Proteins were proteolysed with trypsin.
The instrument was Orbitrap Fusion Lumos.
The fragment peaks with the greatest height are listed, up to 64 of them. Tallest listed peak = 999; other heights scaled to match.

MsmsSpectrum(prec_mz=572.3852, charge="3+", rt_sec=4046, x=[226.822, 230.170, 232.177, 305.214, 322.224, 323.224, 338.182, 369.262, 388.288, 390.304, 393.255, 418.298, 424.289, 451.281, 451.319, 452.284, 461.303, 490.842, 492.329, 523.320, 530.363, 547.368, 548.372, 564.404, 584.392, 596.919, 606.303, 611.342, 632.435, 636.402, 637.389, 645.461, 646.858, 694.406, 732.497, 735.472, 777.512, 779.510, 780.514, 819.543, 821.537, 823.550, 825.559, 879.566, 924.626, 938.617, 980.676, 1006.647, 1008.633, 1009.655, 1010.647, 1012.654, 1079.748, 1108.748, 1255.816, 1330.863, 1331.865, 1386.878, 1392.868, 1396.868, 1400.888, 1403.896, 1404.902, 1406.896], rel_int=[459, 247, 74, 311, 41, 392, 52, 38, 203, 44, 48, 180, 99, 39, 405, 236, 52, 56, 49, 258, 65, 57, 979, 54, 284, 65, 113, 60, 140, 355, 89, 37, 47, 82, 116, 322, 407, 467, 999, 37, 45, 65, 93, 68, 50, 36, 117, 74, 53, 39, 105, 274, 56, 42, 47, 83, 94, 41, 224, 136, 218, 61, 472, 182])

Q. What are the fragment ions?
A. 305.21 intact tag; 424.29 a1; 451.32 y1; 452.28 b1; 490.84 y3++; 523.32 b2; 530.36 y2-H2O; 548.37 y2; 584.39 b5++; 596.92 y5++; 632.44 y6++; 636.40 b3; 645.46 internal LVK(tmtpro); 735.47 b4; 980.68 y3; 1079.75 y4

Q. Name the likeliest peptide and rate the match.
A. (tmtpro)-FALVK(tmtpro)PK(tmtpro)
Confidence in the match: secure, 99%
Could also be: n/a

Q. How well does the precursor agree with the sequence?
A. The m/z should be 572.3848 in theory, so the error is +0.6 ppm.

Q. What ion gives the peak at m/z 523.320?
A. Assignment for m/z 523.320: b2, i.e. the first 2 residues (FA), charge 1+.